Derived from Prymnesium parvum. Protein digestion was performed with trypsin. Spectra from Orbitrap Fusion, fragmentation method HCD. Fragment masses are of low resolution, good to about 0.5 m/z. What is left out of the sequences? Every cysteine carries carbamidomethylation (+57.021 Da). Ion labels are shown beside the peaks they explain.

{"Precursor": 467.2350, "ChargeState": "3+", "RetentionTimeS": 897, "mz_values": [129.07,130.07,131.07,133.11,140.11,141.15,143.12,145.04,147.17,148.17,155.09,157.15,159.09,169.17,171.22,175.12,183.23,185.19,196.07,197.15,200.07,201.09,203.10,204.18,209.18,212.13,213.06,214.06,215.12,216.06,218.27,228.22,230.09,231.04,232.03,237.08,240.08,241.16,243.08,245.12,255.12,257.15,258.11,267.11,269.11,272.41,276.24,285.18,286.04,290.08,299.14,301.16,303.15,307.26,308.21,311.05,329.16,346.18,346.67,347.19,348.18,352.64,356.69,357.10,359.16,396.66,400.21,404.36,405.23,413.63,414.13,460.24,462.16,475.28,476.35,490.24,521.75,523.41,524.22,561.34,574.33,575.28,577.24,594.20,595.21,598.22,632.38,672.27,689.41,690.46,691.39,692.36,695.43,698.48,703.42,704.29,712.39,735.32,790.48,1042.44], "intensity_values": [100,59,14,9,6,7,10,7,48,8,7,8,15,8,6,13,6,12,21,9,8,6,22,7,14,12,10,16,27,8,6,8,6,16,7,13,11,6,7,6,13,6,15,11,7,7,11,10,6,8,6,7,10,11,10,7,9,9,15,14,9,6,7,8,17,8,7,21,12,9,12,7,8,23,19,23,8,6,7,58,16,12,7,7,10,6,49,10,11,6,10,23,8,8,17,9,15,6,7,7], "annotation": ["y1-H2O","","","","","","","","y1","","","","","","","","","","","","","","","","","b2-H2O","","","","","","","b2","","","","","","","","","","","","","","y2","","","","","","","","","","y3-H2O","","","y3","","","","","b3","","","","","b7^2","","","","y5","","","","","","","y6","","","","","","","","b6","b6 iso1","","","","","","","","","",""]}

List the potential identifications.
KTECGIHVAGAEK
Reliability: 0.99